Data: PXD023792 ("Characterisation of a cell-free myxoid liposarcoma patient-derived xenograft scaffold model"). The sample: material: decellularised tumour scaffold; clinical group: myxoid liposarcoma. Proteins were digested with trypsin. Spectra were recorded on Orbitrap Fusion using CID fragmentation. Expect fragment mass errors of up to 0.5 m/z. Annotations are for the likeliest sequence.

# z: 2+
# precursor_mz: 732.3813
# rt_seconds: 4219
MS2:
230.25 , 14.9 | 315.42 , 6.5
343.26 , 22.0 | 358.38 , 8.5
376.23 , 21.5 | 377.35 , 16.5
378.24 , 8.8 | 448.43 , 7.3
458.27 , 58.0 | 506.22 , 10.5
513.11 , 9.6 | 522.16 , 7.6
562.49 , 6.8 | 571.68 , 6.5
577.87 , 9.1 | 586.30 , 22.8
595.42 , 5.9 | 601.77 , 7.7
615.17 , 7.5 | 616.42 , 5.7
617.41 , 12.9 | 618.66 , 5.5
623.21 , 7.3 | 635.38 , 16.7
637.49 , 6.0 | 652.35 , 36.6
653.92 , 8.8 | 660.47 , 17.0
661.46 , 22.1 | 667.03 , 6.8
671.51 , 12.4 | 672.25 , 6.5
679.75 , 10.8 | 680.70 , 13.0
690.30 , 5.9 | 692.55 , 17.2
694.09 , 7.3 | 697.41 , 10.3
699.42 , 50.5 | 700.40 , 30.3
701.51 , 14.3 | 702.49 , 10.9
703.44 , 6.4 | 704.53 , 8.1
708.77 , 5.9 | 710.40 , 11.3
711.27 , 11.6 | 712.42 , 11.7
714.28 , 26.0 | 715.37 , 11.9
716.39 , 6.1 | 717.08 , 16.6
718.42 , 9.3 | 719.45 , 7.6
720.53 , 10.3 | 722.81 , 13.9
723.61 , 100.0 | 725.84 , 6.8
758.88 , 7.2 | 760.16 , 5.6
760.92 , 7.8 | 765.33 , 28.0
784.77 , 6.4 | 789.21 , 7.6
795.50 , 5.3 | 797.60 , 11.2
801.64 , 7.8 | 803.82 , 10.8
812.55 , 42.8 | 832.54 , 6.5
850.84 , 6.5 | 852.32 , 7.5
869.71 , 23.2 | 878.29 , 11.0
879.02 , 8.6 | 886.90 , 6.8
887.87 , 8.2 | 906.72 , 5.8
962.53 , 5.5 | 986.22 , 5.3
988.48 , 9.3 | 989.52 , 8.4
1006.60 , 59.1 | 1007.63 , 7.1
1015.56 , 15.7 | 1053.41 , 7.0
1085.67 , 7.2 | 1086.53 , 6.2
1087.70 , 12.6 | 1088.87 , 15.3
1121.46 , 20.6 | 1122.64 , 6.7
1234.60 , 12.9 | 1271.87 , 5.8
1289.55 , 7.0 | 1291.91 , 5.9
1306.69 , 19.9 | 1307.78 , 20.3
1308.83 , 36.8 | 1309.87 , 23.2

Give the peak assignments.
y6 652.35
y7 +L 765.33
y8 +L 878.29
y9 +Q 1006.60
y10 +D 1121.46
b1 +[TMT6plex]-L 343.26
b2 +D 458.27
b3 +Q 586.30
b4 +L 699.42
b5 +L 812.55
b10 1289.55
y9-H2O 988.48
b5-NH3 795.50
a4 671.51
p-H2O²⁺ 723.61
b4 13C 700.40
y9 13C 1007.63
y10 13C 1122.64

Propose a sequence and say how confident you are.
[TMT6plex]-LDQLLGPSC[Methylthio]SR
Conf.: 0.99
Alternative assignments: none

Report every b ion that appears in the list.
b1, b2, b3, b4, b5 and b10.

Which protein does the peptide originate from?
Piezo-type mechanosensitive ion channel component 1 (PIEZO1, Q92508), residues 87 to 97.